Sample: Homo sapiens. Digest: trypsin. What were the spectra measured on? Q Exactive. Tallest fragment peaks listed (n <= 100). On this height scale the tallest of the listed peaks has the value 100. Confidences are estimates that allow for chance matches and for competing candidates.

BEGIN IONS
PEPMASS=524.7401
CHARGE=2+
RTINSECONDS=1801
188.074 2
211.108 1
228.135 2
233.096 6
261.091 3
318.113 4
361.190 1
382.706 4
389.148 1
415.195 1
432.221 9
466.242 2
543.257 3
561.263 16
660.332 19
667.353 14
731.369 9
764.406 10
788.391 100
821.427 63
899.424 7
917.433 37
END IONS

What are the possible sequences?
MEGAVEAGER
Certainty: almost certain, 99%

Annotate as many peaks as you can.
228.135 = GAV internal, 233.096 = a2, 261.091 = b2, 318.113 = b3, 389.148 = b4, 415.195 = y4-NH3, 432.221 = y4, 543.257 = y5-H2O, 561.263 = y5, 660.332 = y6, 731.369 = y7, 788.391 = y8, 899.424 = y9-H2O, 917.433 = y9

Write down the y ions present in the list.
y4, y5, y6, y7, y8 and y9.

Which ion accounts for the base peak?
The peak at m/z 788.391 is the ion y8, which here means the last 8 residues (GAVEAGER), charge 1+.

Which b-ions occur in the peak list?
b2, b3 and b4.

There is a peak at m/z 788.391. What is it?
The peak at m/z 788.391 is the ion y8, which here means the last 8 residues (GAVEAGER), charge 1+.